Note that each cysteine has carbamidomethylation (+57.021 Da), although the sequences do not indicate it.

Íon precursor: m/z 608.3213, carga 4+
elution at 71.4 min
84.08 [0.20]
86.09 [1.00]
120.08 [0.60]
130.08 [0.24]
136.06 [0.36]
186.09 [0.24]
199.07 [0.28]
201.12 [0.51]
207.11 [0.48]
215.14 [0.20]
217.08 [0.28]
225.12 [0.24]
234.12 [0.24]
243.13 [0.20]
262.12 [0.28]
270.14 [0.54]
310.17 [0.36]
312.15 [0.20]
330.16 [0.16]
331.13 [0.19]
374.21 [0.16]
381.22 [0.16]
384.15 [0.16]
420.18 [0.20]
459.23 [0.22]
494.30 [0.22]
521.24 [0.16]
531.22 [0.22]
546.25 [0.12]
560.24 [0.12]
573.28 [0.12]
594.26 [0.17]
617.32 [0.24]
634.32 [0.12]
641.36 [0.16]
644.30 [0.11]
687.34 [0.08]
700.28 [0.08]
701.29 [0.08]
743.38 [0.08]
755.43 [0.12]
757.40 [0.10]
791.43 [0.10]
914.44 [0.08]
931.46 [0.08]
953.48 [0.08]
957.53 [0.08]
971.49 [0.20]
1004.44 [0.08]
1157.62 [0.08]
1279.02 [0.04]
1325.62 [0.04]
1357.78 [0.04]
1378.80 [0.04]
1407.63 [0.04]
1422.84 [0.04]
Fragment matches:
310.17	y2
381.22	y3
494.30	y4
641.36	y5
755.43	y6
971.49	y8
243.13	b2
330.16	b3
130.08	y1-NH3
953.48	y8-H2O
225.12	b2-H2O
312.15	b3-H2O
459.23	b4-H2O
573.28	b5-H2O
644.30	b6-H2O
743.38	b7-H2O
215.14	a2
420.18	int(SFNA)
84.08	imm(K-NH3)
86.09	imm(L/I)
Ranked matches: {"LESFNAVSSLILGQSENFIAYK": "good"}
Mods: none; Monoisotopic mass: 2429.2478 Da; Precursor mass error: +3.4 ppm; Matched intensity: 41%; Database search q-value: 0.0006; Measured neutral mass: 2429.256 Da; Stretches of unproven order: L1-E2, F4-Q14, S15-E16, Y21-K22

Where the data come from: Proteins were cut into peptides with trypsin.